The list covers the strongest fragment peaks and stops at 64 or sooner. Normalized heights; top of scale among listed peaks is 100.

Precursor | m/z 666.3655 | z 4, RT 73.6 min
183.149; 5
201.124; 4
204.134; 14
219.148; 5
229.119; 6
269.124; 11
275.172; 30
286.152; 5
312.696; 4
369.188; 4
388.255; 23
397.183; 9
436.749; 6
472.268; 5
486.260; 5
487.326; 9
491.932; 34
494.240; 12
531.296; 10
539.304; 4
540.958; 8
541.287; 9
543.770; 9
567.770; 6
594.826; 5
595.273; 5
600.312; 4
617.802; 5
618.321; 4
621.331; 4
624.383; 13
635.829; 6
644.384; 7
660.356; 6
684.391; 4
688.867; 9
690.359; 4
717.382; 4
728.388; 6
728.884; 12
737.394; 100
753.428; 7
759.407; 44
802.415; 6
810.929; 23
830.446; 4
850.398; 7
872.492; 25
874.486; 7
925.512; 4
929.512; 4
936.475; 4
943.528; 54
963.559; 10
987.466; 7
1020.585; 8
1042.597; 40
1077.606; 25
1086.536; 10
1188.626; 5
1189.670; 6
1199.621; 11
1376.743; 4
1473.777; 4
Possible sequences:
1) KMSALLDLAVFPGNQGGPLEHVIAGK [firm, 99%]
Modifications: none | Monoisotopic mass: 2661.4312 Da | Intensity explained: 79% | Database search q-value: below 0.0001 | Neutral mass: 2661.433 Da
Identified fragments:
y15++: 737.39
b9: 943.53
b7: 759.41
b10: 1042.60
y15+++: 491.93
y3: 275.17
y11: 1077.61
b8: 872.49
y16++: 810.93
y4: 388.26
y2: 204.13
y6: 624.38
y15-NH3++: 728.88
int(PGN): 269.12
y9: 963.56
b5: 531.30
y16+++ 13C: 541.29
y5: 487.33
y14++: 688.87
int(PGNQ): 397.18
y16+++: 540.96
y10: 1020.59
y7: 753.43
b6: 644.38
b11: 1189.67
b8++: 436.75
y15-H2O++: 728.39
int(LD): 229.12
y16-NH3++: 802.42
y13++: 660.36
b9++: 472.27
y12-NH3++: 594.83
b9-H2O: 925.51
y15: 1473.78
y6++: 312.70
int(LD-CO): 201.12
y11++: 539.30

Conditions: Species: Maribacter sp. MAR_2009_72. Conditions of this sample: strain: MAR_2009_72 (DSM 29384); material: cells; medium: HaHa_100V with 0.3 g/L casamino acids; treatment: galactose; dose: 2 g/L; time: harvest at OD600 0.25. The sample was digested using trypsin. Spectra were recorded on Q Exactive HF using HCD fragmentation.